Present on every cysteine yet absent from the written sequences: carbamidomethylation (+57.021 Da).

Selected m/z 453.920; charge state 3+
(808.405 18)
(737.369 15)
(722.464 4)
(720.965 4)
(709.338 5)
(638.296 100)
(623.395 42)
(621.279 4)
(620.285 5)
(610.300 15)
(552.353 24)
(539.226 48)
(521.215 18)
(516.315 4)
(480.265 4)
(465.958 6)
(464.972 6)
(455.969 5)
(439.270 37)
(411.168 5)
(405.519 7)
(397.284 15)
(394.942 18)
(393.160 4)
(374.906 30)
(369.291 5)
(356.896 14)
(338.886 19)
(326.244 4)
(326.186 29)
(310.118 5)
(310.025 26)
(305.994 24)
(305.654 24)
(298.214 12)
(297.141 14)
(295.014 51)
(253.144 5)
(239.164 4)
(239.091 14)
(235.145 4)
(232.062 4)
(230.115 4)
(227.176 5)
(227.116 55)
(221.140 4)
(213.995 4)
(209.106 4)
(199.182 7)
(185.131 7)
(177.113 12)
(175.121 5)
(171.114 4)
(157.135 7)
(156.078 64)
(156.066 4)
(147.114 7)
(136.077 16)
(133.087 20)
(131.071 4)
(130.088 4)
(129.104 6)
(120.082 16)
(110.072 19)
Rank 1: DGHTQVVALLVAH, almost certain
Calculated monoisotopic mass: 1358.7306 Da
Intensity explained: 59%
Cleavages seen: 10 of 12
Measured neutral mass: 1358.738 Da
Peak labels: Imm-H at 110.072, y(1) at 156.078, internal-AL-CO at 157.135, internal-VA at 171.114, internal-AL at 185.131, internal-LL-CO at 199.182, y(2)-H2O at 209.106, y(2) at 227.116, internal-LL at 227.176, internal-TQ at 230.115, internal-ALL at 298.214, b(3) at 310.118, y(3) at 326.186, internal-LLV at 326.244, b(4)-H2O at 393.160, internal-VALL at 397.284, b(4) at 411.168, y(4) at 439.270, b(5)-H2O at 521.215, b(5) at 539.226, y(5) at 552.353, a(6) at 610.300, b(6)-H2O at 620.285, y(6) at 623.395, b(6) at 638.296, y(7) at 722.464, b(7) at 737.369, b(8) at 808.405

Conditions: Species of origin: Homo sapiens. Fragmentation | HCD.